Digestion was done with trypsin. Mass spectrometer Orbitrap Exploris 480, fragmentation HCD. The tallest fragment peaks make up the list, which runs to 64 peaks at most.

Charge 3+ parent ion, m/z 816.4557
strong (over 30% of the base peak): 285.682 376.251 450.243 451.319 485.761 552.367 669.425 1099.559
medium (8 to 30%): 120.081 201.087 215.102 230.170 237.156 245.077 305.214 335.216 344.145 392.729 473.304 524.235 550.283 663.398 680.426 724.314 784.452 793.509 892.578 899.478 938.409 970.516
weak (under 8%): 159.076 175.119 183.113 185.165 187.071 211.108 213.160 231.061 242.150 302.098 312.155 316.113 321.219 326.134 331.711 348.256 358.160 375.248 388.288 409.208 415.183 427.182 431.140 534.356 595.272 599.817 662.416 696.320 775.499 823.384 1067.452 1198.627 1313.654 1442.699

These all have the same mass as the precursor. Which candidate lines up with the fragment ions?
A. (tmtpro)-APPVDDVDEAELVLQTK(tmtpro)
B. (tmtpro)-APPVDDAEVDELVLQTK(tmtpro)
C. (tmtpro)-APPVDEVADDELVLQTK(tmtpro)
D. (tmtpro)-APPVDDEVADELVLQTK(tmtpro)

B.

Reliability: firm, 99%
Assignments: DA-CO internal 159.076, LV-CO internal 185.165, DA internal 187.071, AE internal 201.087, LV internal 213.160, VD internal 215.102, DD internal 231.061, LQ internal 242.150, DE internal 245.077, DDA internal 302.098, whole tag 305.214, PVD internal 312.155, DAE internal 316.113, EVD-H2O internal 326.134, y3-H2O^2+ 331.711, EVD internal 344.145, a1 348.256, DEL internal 358.160, b1 376.251, PPVD internal 409.208, DAEV internal 415.183, PVDD internal 427.182, DDAE internal 431.140, y1 451.319, b2 473.304, PPVDD internal 524.235, y2-H2O 534.356, y2 552.367, PPVDDA internal 595.272, y3-H2O 662.416, y3-NH3 663.398, b4 669.425, y3 680.426, y4-H2O 775.499, b5 784.452, y4 793.509, y5 892.578, b6 899.478, b7 970.516, b8 1099.559, b9 1198.627, b10 1313.654, b11 1442.699